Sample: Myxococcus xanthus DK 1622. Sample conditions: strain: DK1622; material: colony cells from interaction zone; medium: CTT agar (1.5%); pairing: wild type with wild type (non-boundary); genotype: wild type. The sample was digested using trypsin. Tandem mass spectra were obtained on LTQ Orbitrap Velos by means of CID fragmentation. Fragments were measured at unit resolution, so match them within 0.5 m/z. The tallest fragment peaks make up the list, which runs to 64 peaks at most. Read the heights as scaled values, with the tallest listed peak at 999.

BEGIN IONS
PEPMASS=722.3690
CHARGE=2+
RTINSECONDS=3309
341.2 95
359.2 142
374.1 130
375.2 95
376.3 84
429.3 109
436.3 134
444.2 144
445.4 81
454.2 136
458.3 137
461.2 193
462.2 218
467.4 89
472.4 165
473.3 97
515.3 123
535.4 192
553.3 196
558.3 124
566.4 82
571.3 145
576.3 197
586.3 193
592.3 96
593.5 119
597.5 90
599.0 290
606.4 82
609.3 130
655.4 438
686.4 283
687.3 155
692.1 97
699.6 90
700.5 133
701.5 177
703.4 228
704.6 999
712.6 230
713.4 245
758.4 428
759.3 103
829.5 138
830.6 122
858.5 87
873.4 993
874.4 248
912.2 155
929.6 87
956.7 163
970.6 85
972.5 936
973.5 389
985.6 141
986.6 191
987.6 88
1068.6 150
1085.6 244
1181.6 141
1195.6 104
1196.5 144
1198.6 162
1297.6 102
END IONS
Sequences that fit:
1. LGSTLVDGDAGPDVK: 99%
Chemical formula: C61H102N16O24
Mass error: -1.3 ppm
Share of listed intensity explained: 51%
Backbone bonds with an ion: 10 of 14
Protein: Polyprenyl synthase family protein (MXAN_3678, Q1D658)
Residues: 18-32
Protein's organism: Myxococcus xanthus
Observed mass: 1442.723 Da
Order taken from the database: L1-T4, P12-D13
Matched peaks:
y4: 458.3
y5: 515.3
y6: 586.3
y7: 701.5
y8: 758.4
y9: 873.4
y10: 972.5
y11: 1085.6
b4: 359.2
b5: 472.4
b6: 571.3
b7: 686.4
b9: 858.5
b10: 929.6
b11: 986.6
b13: 1198.6
b14: 1297.6
y11-NH3: 1068.6
b4-H2O: 341.2
b6-H2O: 553.3
a5: 444.2
p-H2O^2: 713.4
b7 13C: 687.3
y8 13C: 759.3
y9 13C: 874.4
y10 13C: 973.5
b11 13C: 987.6